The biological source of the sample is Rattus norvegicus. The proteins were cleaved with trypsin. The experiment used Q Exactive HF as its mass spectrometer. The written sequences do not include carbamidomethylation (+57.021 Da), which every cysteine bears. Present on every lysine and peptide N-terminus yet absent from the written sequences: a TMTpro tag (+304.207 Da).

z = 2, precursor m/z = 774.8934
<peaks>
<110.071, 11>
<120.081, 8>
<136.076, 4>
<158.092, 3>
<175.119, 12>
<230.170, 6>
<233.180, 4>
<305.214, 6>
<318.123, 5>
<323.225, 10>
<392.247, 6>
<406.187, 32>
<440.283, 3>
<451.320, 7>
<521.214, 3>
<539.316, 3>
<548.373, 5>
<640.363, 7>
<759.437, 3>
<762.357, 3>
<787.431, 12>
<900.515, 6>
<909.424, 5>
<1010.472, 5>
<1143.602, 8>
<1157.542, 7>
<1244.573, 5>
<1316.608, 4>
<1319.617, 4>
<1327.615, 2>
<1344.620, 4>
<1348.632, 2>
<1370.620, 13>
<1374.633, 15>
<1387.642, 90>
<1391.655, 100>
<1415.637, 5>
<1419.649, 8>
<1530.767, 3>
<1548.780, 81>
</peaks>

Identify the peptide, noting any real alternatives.
SFTFLQDACR
Confidence: 0.99

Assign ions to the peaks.
- 175.119: y1 +R
- 406.187: y3 +AC
- 521.214: y4 +D
- 762.357: y6 +LQ
- 909.424: y7 +F
- 1010.472: y8 +T
- 1157.542: y9 +F
- 392.247: b1 +S
- 539.316: b2 +F
- 640.363: b3 +T
- 787.431: b4 +F
- 900.515: b5 +L
- 1143.602: b7 +QD
- 158.092: y1-NH3
- 318.123: y2-NH3
- 759.437: a4
- 1548.780: precursor
- 120.081: immonium F
- 305.214: intact tag

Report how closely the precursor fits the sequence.
Theoretical m/z = 774.8936, thus error = -0.3 ppm.

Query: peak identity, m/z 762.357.
m/z 762.357: y6, the last 6 residues (LQDACR), charge 1+.

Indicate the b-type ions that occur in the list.
b1, b2, b3, b4, b5 and b7.

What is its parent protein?
Cullin-9 (Cul9, A0A0G2K652), residues 2349 to 2358; number of other genes with the same peptide: 1.